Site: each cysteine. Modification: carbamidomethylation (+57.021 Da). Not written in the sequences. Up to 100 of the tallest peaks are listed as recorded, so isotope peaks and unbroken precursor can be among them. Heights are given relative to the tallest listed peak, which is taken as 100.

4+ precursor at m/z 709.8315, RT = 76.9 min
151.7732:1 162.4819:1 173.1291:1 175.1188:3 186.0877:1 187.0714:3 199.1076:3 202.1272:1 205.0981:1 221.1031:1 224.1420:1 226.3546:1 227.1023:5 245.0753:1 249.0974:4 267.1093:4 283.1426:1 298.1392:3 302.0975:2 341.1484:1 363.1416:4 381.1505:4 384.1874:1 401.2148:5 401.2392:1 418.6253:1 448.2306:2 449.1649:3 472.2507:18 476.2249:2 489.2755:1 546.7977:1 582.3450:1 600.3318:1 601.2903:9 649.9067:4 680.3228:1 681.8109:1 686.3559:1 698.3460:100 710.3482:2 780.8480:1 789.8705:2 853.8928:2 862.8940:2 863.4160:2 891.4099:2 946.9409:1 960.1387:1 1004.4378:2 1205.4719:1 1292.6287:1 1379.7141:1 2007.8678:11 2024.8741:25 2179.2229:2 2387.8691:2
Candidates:
1. EHNIKKDDGTFYEFGEDIPEAPER (confidence 90%)
Formula: C125H182N32O44
Monoisotopic mass: 2835.2988 Da
Mass error: -0.7 ppm
Share of listed intensity explained: 75%
Backbone bonds with an ion: 9 of 23
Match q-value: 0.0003
From protein: Asparagine--tRNA ligase, cytoplasmic (LOC113039071, A0A6P6IYA5)
Peak annotations: y1 at 175.12; int(GE) at 187.07; int(PE-CO) at 199.11; int(FG) at 205.10; int(PE) at 227.10; int(ED) at 245.08; b2-H2O at 249.10; b2 at 267.11; int(PEA) at 298.14; int(GED) at 302.10; b3-H2O at 363.14; b3 at 381.15; y3-NH3 at 384.19; y3 at 401.21; int(FGED) at 449.16; y4 at 472.25; b4-H2O at 476.22; y5 at 601.29; y6 at 698.35; b13-NH3^2+ at 780.85; b14-H2O^2+ at 853.89; b14^2+ at 862.89; b15^2+ at 891.41; b17-H2O^2+ at 1004.44; b17-H2O at 2007.87

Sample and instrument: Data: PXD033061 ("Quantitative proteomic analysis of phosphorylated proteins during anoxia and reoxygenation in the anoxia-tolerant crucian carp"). Derived from Carassius carassius. Brain tissue lysed, acetone-precipitated, reduced, alkylated and trypsin-digested; phosphopeptides enriched on TiO2; nano-LC C18 50 cm, 180 min gradient; Q Exactive data-dependent top-10 HCD, label-free quantitation. Sample conditions: material: brain; extract: phosphopeptides (TiO2 enrichment). Protease used: trypsin. MS instrument: Q Exactive.